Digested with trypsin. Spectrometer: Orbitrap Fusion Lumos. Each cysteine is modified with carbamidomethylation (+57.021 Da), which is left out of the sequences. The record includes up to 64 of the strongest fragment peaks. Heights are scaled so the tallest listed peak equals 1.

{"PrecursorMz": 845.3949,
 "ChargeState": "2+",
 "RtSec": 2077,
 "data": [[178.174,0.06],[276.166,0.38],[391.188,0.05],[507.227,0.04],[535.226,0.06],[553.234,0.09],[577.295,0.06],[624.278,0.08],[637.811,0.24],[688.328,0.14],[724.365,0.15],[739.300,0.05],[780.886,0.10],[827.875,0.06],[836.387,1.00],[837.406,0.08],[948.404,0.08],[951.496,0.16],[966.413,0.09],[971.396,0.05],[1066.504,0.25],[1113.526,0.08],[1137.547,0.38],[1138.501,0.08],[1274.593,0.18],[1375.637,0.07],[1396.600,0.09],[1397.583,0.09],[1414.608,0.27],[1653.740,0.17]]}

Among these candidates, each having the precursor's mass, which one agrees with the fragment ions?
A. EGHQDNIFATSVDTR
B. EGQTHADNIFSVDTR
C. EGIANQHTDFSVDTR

EGQTHADNIFSVDTR, candidate B.

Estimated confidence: very strong, 99%
Fragment ions: y2 at 276.166, y3 at 391.188, b5-H2O at 535.226, b5 at 553.234, y5 at 577.295, b6 at 624.278, y11^2 at 637.811, y12^2 at 688.328, y6 at 724.365, b7 at 739.300, y14^2 at 780.886, prec-H2O^2 at 836.387, b9-H2O at 948.404, y8 at 951.496, b9 at 966.413, y9 at 1066.504, y10 at 1137.547, y11 at 1274.593, y12 at 1375.637, b13-H2O at 1396.600, b13-NH3 at 1397.583, b13 at 1414.608